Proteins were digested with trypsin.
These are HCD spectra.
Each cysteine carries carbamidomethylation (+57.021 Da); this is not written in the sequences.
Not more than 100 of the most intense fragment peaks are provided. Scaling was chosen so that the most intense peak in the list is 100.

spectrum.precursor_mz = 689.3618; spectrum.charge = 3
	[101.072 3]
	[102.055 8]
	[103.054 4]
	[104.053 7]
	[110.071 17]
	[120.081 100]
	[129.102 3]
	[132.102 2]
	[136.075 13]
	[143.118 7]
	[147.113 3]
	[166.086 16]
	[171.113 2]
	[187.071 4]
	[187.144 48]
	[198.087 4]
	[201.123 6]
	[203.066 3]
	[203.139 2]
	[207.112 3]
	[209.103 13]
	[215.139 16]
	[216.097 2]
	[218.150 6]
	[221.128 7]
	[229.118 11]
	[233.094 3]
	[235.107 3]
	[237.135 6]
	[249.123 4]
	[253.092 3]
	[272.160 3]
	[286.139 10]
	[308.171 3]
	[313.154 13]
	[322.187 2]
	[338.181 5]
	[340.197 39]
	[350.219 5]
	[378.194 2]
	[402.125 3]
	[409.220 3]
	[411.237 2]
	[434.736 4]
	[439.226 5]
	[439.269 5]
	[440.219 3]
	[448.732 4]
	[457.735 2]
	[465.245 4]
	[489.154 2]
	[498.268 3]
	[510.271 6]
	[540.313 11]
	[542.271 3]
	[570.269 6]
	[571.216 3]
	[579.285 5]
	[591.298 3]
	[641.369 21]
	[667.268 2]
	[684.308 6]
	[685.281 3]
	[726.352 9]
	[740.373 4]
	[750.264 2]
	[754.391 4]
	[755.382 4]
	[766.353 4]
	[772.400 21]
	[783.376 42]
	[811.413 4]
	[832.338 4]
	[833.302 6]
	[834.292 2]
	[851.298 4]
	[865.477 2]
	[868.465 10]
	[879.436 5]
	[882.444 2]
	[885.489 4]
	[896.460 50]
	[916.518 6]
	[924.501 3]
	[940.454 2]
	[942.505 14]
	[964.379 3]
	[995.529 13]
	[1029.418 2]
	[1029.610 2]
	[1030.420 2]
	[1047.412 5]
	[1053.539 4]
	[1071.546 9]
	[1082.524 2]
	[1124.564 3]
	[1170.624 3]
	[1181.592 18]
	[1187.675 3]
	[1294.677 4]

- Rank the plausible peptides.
  VIHDNFGIVEGLMTTVHAI (99%)

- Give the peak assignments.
  102.055 -> immonium E | 104.053 -> immonium M | 110.071 -> immonium H | 120.081 -> immonium F | 132.102 -> y1 | 143.118 -> int. GI-CO | 171.113 -> int. GI | 187.071 -> int. EG | 201.123 -> int. TV | 203.139 -> y2 | 209.103 -> int. HA | 229.118 -> int. VE | 233.094 -> int. MT | 237.135 -> int. VH | 253.092 -> int. HD | 286.139 -> int. VEG | 308.171 -> int. VHA | 322.187 -> y3-H2O | 338.181 -> int. TVH | 340.197 -> y3 | 350.219 -> b3 | 409.220 -> int. TVHA | 439.226 -> int. TTVH | 439.269 -> y4 | 440.219 -> b8-NH3^2 | 448.732 -> b8^2 | 465.245 -> b4 | 498.268 -> b9^2 | 540.313 -> y5 | 579.285 -> b5 | 591.298 -> b11^2 | 641.369 -> y6 | 726.352 -> b6 | 754.391 -> y7-H2O | 755.382 -> b14-NH3^2 | 766.353 -> b7-NH3 | 772.400 -> y7 | 783.376 -> b7 | 868.465 -> a8 | 879.436 -> b8-NH3 | 885.489 -> y8 | 896.460 -> b8 | 924.501 -> y9-H2O | 942.505 -> y9 | 995.529 -> b9 | 1053.539 -> y10-H2O | 1071.546 -> y10 | 1124.564 -> b10 | 1170.624 -> y11 | 1181.592 -> b11 | 1294.677 -> b12

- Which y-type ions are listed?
  y1, y2, y3, y4, y5, y6, y7, y8, y9, y10 and y11.